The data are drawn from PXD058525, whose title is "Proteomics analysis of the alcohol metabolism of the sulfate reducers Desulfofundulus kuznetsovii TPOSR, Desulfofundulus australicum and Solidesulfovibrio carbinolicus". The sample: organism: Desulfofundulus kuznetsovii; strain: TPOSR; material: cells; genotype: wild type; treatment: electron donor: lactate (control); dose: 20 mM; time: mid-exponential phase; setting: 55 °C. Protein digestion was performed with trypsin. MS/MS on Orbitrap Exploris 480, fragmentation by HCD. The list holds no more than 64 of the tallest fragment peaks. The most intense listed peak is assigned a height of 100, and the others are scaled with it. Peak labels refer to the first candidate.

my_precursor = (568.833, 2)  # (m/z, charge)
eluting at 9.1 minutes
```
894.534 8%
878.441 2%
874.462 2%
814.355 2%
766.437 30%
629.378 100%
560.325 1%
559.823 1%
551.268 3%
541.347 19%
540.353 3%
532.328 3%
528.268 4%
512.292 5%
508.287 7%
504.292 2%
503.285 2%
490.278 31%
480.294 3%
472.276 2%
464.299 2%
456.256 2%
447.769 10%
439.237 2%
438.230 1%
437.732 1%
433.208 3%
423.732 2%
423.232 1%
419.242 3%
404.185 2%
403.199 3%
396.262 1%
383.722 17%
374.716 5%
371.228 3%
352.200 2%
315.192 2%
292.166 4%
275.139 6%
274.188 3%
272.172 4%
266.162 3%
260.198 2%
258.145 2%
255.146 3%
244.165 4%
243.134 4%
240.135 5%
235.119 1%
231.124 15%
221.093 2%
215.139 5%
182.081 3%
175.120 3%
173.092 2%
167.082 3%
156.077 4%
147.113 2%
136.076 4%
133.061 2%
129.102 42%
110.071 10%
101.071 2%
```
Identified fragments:
175.120	y1 +R
272.172	y2 +P
419.242	y3 +F
532.328	y4 +L
629.378	y5 +P
315.192	y5^2+
766.437	y6 +H
383.722	y6^2+
894.534	y7 +K
447.769	y7^2+
512.292	y8^2+ +E
243.134	b2 +LE
371.228	b3 +K
508.287	b4 +H
255.146	y2-NH3
503.285	y8-H2O^2+
490.278	b4-H2O
215.139	a2
480.294	a4
559.823	precursor-H2O^2+
560.325	precursor-NH3^2+
235.119	internal-HP
240.135	internal-EK-H2O
258.145	internal-EK
266.162	internal-KH
110.071	Imm-H
Peptide matches:
- LEKHPLFPR [0.99]
Formula: C54H85N15O12
Observed mass: 1135.651 Da
Order not shown by the fragments: none